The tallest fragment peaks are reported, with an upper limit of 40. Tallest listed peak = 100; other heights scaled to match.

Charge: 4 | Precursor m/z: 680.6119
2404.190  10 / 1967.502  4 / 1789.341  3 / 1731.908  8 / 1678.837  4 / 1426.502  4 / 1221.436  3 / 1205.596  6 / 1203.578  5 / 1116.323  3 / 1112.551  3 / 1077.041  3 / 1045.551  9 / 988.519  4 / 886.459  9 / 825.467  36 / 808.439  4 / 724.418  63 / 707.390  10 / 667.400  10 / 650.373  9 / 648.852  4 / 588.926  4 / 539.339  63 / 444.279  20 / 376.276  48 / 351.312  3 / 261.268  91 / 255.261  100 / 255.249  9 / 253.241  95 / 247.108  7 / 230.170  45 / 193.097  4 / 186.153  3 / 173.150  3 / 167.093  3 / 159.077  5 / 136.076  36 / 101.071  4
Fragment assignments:
mz,ion
376.276,y1 +K[TMT6plex]
539.339,y2 +Y
667.400,y3 +Q
724.418,y4 +G
825.467,y5 +T
1045.551,y7 +GY
886.459,b7
1731.908,b13
650.373,y3-NH3
707.390,y4-NH3
808.439,y5-NH3
159.077,TG internal
101.071,Imm-Q
136.076,Imm-Y
230.170,whole tag
Putative peptide: [TMT6plex]-GAAGREDK[TMT6plex]SENTGYTGQYK[TMT6plex]
Match confidence: 90%
Modifications: a TMT 6/10/11-plex tag on the N-terminus, a TMT 6/10/11-plex tag on K8 and a TMT 6/10/11-plex tag on K19
Elemental formula: C108[13C]12H190N29[15N]3O39
Cleavages seen: 8 of 18
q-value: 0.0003
Protein's organism: Mytilus galloprovincialis
Measured neutral mass: 2718.418 Da
Order not shown by the fragments: G1-D7, K8-T12

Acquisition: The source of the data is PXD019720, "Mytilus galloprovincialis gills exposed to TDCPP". Sample from Mytilus galloprovincialis. Gill proteins extracted in urea/thiourea/CHAPS, pooled (4 gills), acetone-precipitated, reduced, alkylated, trypsin-digested, TMT6plex-labelled, high-pH reversed-phase fractionated (8 fractions); nanoLC-MS/MS on an LTQ Orbitrap Elite. Conditions of this sample: run type: fraction series; material: gills; mixed conditions: control, solvent control (acetone) and TDCPP 10 µg/L at 7 and 28 days; extract: high pH reversed-phase peptide fraction; fraction: fraction 4. Protease for the digest: trypsin. The spectra were recorded on LTQ Orbitrap Elite.